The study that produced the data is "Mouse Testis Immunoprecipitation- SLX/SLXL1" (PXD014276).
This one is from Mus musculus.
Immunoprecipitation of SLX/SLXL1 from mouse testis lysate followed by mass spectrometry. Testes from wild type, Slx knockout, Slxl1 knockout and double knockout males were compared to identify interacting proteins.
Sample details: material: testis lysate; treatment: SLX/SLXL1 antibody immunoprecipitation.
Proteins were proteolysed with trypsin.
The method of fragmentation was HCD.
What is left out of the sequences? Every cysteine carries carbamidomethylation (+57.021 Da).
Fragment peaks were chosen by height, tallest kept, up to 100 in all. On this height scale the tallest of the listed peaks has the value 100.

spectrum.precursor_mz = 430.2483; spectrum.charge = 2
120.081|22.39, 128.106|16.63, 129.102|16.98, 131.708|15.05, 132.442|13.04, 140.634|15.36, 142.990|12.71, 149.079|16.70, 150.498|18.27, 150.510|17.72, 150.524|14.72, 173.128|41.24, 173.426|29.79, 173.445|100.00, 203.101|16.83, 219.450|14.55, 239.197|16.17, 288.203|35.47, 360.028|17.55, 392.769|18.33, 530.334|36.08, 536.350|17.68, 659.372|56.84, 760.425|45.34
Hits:
#1 VTEIELR (confident, 99%)
Modified residues: none
Chemical formula: C37H66N10O13
Monoisotopic mass: 858.4811 Da
Mass error: +1.1 ppm
Backbone bonds with an ion: 4 of 6
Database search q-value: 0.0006
From protein: Cleavage and polyadenylation specificity factor subunit 2 (Cpsf2, O35218)
Residues: 376-382
Neutral mass: 858.482 Da
Residues whose order the peaks leave open: I4-E5, L6-R7
Identified fragments: 288.203: y2; 530.334: y4; 659.372: y5; 760.425: y6; 173.128: a2